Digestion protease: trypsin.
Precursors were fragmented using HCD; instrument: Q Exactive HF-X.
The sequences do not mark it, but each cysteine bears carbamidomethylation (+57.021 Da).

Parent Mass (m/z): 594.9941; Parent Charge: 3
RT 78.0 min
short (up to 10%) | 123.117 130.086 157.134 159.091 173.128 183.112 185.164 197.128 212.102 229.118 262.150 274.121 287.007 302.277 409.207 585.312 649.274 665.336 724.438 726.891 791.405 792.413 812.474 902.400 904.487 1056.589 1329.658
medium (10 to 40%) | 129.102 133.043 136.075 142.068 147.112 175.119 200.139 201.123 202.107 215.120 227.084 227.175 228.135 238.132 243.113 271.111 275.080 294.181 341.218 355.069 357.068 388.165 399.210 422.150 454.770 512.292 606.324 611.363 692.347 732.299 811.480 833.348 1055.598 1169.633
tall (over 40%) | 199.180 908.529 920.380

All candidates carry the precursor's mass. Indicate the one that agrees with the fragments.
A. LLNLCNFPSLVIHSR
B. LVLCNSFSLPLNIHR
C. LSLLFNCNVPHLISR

Choice A (LLNLCNFPSLVIHSR). Matched b and y ions: 15 for A, 1 for B and 3 for C.

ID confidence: secure
Assignments:
ion	m/z
Imm-C(cam)	133.043
y1+	175.119
a2+	199.180
b2+	227.175
y2+	262.150
b3+	341.218
int(NLC)	388.165
y3+	399.210
int(CNF)	422.150
y8++	454.770
y4+	512.292
y5+	611.363
y11++	665.336
y6+	724.438
y7+	811.480
y8+	908.529
y9+	1055.598
y10+	1169.633
y11+	1329.658